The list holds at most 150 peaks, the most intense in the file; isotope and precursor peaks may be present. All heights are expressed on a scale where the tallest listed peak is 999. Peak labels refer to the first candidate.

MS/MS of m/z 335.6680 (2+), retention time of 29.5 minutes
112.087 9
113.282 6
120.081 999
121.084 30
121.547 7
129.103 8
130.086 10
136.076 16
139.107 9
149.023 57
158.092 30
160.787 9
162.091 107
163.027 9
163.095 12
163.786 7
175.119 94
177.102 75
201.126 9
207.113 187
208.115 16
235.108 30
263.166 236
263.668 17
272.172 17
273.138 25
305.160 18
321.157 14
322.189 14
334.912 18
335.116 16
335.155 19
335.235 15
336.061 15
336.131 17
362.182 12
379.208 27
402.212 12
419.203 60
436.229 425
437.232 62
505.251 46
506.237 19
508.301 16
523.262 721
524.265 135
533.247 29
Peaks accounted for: Imm-R-NH3 112.087; Imm-F 120.081; Imm-F M+1 121.084; y1-NH3 158.092; y1 175.119; a2 207.113; a2 M+1 208.115; b2 235.108; y2-NH3 305.160; y2 322.189; y3-NH3 362.182; y3 379.208; y4-NH3 419.203; y4 436.229; y4 M+1 437.232; y5-H2O 505.251; y5-NH3 506.237; y5 523.262; y5 M+1 524.265
Top candidate: FSGGFR
Match probability: 99%
Calculated monoisotopic mass: 669.3235 Da
Precursor mass error: -3.0 ppm
Backbone bonds with an ion: 5 of 5

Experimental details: Sample source (organism): Homo sapiens. Frag. method: HCD.